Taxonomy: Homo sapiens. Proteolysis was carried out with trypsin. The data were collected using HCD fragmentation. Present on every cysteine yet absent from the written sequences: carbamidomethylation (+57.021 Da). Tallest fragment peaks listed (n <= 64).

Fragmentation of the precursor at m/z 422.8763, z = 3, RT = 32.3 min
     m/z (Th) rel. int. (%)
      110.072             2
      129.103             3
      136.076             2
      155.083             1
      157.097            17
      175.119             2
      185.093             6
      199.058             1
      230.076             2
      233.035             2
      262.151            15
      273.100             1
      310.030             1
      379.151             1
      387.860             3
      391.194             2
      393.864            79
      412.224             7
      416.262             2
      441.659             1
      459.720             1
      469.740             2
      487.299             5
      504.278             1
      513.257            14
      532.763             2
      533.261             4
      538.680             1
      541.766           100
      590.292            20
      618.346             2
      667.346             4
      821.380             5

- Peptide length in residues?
  Length: 11 residues.

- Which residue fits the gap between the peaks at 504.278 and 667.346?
  Peak-to-peak difference 163.068; matches tyrosine (Y), residue mass 163.063.

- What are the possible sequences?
  SPGSDRYLESR - 99%

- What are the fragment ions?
  imm(Y) = 136.076; internal-PG = 155.083; a2 = 157.097; y1 = 175.119; b2 = 185.093; y2 = 262.151; y3 = 391.194; y10 3+ = 393.864; y6 2+ = 412.224; y7 2+ = 469.740; y4 = 504.278; y8 2+ = 513.257; y9-H2O 2+ = 532.763; y9 2+ = 541.766; y10 2+ = 590.292; y5 = 667.346